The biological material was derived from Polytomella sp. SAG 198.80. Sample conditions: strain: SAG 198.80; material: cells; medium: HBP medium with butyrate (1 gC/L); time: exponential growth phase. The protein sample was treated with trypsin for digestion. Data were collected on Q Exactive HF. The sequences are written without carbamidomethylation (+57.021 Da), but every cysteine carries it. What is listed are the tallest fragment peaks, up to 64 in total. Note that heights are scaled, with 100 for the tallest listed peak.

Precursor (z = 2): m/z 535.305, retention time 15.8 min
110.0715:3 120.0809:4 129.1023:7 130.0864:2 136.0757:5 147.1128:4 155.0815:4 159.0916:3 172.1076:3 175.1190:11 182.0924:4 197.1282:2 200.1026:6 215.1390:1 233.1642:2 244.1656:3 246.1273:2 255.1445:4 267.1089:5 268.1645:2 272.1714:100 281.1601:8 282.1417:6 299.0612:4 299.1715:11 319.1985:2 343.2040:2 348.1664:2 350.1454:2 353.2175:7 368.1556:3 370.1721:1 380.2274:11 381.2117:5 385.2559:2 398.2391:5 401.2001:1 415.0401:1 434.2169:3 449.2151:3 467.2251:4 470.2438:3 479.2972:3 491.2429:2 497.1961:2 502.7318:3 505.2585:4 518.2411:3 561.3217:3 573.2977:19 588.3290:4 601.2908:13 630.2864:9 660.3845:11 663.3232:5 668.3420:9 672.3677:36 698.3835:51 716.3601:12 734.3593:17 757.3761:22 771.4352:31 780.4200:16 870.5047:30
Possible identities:
1. QAVVVSVDPR (firm)
PTMs: none | Share of listed intensity explained: 55% | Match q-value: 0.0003 | From protein: Imidazole glycerol phosphate synthase hisHF (PPAR00522_LOCUS16268, A0A7S0V8H8) | Measured neutral mass: 1068.595 Da
Fragment matches: 175.1190: y1; 272.1714: y2; 573.2977: y5; 672.3677: y6; 771.4352: y7; 870.5047: y8; 200.1026: b2; 299.1715: b3; 398.2391: b4; 255.1445: y2-NH3; 370.1721: y3-NH3; 182.0924: b2-H2O; 281.1601: b3-H2O; 282.1417: b3-NH3; 380.2274: b4-H2O; 381.2117: b4-NH3; 479.2972: b5-H2O; 780.4200: b8-H2O; 172.1076: a2; 401.2001: int(VSVD)